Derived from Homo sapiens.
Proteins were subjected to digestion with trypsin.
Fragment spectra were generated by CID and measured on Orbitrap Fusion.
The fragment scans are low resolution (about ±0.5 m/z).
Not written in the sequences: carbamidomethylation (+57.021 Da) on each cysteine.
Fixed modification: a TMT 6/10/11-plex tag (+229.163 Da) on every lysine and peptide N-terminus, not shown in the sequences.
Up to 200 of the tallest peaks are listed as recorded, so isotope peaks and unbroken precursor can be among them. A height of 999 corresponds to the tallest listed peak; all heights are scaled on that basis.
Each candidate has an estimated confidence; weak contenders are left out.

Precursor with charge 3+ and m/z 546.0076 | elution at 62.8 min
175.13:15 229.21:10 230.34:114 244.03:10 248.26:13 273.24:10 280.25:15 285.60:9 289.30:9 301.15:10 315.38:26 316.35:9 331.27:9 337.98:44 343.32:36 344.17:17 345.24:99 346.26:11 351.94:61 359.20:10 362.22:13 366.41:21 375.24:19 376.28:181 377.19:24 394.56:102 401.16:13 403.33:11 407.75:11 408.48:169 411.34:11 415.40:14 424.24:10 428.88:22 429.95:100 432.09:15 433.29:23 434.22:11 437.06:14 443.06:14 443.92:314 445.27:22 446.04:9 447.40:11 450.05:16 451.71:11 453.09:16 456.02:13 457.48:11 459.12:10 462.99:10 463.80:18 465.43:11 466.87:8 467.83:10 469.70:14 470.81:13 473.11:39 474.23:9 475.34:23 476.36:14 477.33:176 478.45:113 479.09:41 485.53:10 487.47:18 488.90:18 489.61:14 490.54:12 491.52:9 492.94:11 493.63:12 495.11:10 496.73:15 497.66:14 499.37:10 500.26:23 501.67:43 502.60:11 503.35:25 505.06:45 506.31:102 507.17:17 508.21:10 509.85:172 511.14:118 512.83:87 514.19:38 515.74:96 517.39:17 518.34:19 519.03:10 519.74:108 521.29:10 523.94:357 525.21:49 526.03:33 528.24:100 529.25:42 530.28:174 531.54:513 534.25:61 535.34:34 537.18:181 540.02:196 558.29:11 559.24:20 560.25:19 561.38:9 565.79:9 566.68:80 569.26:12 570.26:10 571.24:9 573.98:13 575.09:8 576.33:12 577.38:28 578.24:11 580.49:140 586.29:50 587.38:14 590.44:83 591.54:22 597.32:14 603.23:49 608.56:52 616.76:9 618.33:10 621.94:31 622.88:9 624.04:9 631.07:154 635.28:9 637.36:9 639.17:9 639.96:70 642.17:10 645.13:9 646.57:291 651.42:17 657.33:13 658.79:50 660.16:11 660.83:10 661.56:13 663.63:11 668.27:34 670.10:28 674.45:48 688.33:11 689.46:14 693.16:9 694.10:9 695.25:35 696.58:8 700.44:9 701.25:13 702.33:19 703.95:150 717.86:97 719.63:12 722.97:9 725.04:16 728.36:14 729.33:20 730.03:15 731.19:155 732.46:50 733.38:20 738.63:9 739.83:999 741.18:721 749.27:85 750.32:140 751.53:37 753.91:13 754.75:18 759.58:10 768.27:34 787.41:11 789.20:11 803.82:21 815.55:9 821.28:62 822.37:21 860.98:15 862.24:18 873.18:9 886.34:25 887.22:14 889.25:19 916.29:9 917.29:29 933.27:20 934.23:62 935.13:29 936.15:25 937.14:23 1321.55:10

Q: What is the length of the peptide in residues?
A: 8 amino acid residues.

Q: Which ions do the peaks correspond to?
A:
* 376.28 = y1 +K
* 477.33 = y2 +T
* 590.44 = y3 +I
* 750.32 = y4 +C
* 646.57 = y7^2 +KLA
* 345.24 = b1 +D
* 408.48 = b3^2 +KL
* 443.92 = b4^2 +A
* 523.94 = b5^2 +C
* 580.49 = b6^2 +I
* 631.07 = b7^2 +T
* 732.46 = y4-H2O
* 674.45 = a2
* 540.02 = parent-H2O^3
* 377.19 = y1 isotope
* 591.54 = y3 isotope
* 733.38 = y4-H2O isotope

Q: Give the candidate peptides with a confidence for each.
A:
1. DKLACITK [99%]

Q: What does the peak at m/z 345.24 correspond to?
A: Peak m/z 345.24 -> b1: the first residue (D), charge 1+.